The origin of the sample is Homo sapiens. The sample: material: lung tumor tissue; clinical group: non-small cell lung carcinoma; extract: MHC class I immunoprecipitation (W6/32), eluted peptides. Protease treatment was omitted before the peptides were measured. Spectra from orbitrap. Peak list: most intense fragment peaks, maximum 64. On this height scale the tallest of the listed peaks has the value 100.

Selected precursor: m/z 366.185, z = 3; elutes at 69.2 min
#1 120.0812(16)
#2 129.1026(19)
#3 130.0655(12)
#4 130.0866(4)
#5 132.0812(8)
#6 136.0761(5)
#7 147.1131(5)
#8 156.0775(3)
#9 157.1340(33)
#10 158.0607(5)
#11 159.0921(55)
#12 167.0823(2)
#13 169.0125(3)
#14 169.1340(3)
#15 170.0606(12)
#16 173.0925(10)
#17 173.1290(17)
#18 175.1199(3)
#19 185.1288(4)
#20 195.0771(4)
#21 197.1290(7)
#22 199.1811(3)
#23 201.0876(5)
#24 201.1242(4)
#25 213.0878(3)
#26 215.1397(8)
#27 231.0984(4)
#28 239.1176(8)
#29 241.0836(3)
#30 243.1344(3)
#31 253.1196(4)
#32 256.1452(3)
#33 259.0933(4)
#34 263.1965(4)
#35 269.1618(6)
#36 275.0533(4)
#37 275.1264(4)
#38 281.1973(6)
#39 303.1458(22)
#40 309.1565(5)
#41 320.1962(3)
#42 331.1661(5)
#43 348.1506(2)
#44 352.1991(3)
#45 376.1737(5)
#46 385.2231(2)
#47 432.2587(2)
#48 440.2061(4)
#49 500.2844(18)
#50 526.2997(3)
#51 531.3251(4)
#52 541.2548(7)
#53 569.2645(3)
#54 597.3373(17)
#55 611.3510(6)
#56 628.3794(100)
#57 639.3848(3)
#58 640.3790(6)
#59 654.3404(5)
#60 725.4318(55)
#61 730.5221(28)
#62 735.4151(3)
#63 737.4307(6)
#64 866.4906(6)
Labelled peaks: 303.15 y2 +HF | 440.21 y3 +H | 541.25 y4 +T | 654.34 y5 +L | 201.09 b2 +AE | 173.09 a2 | 120.08 Imm-F
Peptide call: AEELLTHHF
Confidence in the match: 90%
Mods: none
Molecular formula: C50H73N13O15
Calculated monoisotopic mass: 1095.5349 Da
Protein: Mitogen-activated protein kinase kinase kinase 3 (MAP3K3, Q99759)
Neutral mass: 1095.533 Da